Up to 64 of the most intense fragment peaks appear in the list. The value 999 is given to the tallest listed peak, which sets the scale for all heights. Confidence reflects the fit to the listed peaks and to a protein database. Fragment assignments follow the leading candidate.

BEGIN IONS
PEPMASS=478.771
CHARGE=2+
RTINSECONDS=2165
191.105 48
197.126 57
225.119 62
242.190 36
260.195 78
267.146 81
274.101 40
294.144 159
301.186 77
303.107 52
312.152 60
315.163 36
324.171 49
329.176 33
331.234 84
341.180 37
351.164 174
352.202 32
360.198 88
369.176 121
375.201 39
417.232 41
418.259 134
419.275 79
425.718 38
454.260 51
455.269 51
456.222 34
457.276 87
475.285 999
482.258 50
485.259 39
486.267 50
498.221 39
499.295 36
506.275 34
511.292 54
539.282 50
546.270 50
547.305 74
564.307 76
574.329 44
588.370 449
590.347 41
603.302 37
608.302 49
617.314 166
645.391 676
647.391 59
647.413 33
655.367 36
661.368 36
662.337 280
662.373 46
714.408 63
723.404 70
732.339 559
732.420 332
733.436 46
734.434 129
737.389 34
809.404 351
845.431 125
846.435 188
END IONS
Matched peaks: a_2 (197.126) | b_2 (225.119) | y_2 (260.195) | b_3-H2O (294.144) | b_3 (312.152) | int SGLG (315.163) | y_3 (331.234) | a_4 (341.180) | b_4-H2O (351.164) | b_4 (369.176) | y_4 (418.259) | a_5 (454.260) | y_5-H2O (457.276) | y_5 (475.285) | b_5 (482.258) | b_6 (539.282) | y_6 (588.370) | b_7-H2O (608.302) | y_7 (645.391) | y_8-H2O (714.408) | y_8 (732.420)
Proposed sequence: (pyro)-ELSGLGSALK
How sure: fair, 75%

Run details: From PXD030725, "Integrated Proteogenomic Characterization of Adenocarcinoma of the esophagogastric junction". Organism of origin: Homo sapiens. Conditions of this sample: material: esophagogastric junction tissue. Proteins were digested with trypsin. Spectra from autoflex.